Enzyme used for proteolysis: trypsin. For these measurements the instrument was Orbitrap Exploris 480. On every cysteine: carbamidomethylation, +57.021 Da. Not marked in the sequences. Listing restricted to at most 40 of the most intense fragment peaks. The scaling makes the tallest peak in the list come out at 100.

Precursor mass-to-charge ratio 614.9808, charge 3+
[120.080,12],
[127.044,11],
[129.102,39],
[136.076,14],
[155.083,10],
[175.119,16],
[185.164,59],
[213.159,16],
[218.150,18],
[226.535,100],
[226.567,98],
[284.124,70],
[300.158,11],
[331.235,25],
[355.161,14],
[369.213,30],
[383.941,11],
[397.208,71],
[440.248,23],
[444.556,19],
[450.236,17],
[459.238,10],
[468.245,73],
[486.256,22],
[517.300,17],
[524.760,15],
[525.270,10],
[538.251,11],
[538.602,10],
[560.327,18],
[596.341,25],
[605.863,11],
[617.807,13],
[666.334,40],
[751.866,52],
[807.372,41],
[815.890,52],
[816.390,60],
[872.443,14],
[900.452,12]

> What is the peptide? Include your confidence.
VLQGNPWMIEDATGRR
Conf.: high
Other candidates: -

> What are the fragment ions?
ion	m/z
y1	175.119
a2	185.164
b2	213.159
y8-18^2	450.236
y8^2	459.238
y9^2	524.760
y5	560.327
y10^2	617.807
y11^2	666.334
y13^2	751.866
y14-17^2	807.372
y14^2	815.890
y14^2 iso1	816.390
y15^2	872.443
y8-17	900.452